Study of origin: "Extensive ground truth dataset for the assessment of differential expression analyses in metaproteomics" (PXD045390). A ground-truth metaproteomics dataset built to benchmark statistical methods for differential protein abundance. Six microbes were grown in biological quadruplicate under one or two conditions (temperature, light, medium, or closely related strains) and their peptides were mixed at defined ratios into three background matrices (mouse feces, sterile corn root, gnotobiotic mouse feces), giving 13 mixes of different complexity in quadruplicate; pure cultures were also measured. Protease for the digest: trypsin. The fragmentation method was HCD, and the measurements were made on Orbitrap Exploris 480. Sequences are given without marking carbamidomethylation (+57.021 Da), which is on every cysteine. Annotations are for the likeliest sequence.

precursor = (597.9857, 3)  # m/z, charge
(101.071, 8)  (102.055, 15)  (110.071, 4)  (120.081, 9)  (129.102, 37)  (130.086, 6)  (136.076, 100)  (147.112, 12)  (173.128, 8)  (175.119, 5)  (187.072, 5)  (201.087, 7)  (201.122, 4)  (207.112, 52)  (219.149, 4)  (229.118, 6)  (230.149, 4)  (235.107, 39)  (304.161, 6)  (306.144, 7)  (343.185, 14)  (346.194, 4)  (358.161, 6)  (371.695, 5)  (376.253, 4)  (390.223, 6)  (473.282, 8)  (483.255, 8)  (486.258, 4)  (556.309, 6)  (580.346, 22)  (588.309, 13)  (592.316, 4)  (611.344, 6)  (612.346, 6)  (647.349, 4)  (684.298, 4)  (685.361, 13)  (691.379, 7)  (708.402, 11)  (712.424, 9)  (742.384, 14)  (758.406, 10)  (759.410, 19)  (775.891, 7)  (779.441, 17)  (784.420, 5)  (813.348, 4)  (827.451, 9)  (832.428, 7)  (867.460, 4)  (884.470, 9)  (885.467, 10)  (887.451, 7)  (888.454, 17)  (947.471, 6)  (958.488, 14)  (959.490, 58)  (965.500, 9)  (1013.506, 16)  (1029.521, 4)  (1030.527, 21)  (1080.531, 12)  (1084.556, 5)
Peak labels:
m/z 147.112: y1 +K
m/z 376.253: y3 +TK
m/z 580.346: y5 +GF
m/z 708.402: y6 +Q
m/z 779.441: y7 +A
m/z 390.223: y7++
m/z 965.500: y9 +GE
m/z 483.255: y9++
m/z 1080.531: y10 +N(+0.98)
m/z 775.891: y14++
m/z 832.428: y15++ +L
m/z 486.258: b4
m/z 712.424: b6 +IL
m/z 827.451: b7 +N(+0.98)
m/z 884.470: b8 +G
m/z 1013.506: b9 +E
m/z 1084.556: b10 +A
m/z 129.102: y1-H2O
m/z 130.086: y1-NH3
m/z 691.379: y6-NH3
m/z 346.194: y6-NH3++
m/z 588.309: y11-H2O++
m/z 592.316: precursor-NH3+++
m/z 306.144: int GFT
m/z 358.161: int LDE
m/z 101.071: immonium Q
m/z 102.055: immonium E
m/z 120.081: immonium F
Assignment: KLDEILN(+0.98)GEAQGFTKK, 99%
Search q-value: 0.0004
Neutral mass: 1790.935 Da